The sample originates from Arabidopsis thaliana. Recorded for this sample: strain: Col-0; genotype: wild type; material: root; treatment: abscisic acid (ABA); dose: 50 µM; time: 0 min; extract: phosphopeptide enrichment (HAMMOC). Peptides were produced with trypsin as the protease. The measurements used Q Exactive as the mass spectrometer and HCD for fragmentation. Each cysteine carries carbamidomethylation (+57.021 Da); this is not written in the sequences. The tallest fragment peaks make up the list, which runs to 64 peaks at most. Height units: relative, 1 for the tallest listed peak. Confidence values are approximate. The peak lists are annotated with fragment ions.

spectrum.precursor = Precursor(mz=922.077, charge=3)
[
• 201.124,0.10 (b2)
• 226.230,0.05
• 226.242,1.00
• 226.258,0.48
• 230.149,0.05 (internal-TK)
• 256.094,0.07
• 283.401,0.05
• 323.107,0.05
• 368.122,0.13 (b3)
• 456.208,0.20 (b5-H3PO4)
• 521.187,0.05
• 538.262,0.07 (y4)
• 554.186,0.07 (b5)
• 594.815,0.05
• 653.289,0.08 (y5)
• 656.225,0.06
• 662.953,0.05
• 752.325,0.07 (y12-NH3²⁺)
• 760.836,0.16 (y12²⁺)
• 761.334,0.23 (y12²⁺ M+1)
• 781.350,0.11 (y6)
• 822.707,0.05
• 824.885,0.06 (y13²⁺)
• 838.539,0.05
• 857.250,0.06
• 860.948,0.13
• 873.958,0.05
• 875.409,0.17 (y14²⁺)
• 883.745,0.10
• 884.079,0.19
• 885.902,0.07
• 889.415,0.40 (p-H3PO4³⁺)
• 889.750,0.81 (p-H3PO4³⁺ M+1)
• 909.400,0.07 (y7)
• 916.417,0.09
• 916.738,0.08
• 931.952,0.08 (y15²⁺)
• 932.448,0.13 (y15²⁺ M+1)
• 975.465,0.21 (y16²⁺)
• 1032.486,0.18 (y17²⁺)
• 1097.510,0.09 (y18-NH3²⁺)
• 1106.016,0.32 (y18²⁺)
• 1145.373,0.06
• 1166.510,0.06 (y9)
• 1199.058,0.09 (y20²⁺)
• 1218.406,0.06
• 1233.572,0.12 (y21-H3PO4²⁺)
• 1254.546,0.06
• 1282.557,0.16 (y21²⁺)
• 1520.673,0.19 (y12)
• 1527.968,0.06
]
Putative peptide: SIS[Phospho]GEFNSLTKPEQEQQQDSERF (near certain, 99%)
Modifications: phosphorylation on S3
Backbone bonds with an ion: 14 of 22
Measured neutral mass: 2763.209 Da